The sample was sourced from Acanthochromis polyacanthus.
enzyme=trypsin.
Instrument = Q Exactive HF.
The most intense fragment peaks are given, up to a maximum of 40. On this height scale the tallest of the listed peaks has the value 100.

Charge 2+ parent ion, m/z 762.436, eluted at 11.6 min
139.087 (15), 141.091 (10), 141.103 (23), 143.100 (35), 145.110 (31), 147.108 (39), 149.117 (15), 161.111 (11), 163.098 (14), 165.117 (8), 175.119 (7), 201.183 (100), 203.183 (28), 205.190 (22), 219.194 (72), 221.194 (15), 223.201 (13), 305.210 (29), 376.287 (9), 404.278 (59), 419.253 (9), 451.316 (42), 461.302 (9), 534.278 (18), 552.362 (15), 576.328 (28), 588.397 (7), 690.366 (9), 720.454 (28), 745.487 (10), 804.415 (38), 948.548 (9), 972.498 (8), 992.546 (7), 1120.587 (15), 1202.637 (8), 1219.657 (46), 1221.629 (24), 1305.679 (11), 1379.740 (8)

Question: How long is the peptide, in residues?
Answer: 9 residues long.

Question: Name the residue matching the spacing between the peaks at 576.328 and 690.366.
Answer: The distance between the peaks is 114.038, which fits the residue mass of asparagine (N), 114.043.

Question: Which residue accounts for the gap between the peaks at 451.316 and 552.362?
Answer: The step is 101.046; threonine (T) has residue mass 101.048 and matches it.

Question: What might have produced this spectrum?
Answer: (+304.21)-VGDNNPATK(+304.21)
Posterior probability: 99%

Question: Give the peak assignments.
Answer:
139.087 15 ?
141.091 10 ?
141.103 23 ?
143.100 35 ?
145.110 31 ?
147.108 39 ?
149.117 15 ?
161.111 11 ?
163.098 14 ?
165.117 8 ?
175.119 7 ?
201.183 100 ?
203.183 28 ?
205.190 22 ?
219.194 72 ?
221.194 15 ?
223.201 13 ?
305.210 29 tag ion
376.287 9 a1
404.278 59 b1
419.253 9 ?
451.316 42 y1
461.302 9 b2
534.278 18 ?
552.362 15 y2
576.328 28 b3
588.397 7 ?
690.366 9 b4
720.454 28 y4
745.487 10 ?
804.415 38 b5
948.548 9 y6
972.498 8 b7
992.546 7 ?
1120.587 15 y8
1202.637 8 ?
1219.657 46 ?
1221.629 24 ?
1305.679 11 ?
1379.740 8 ?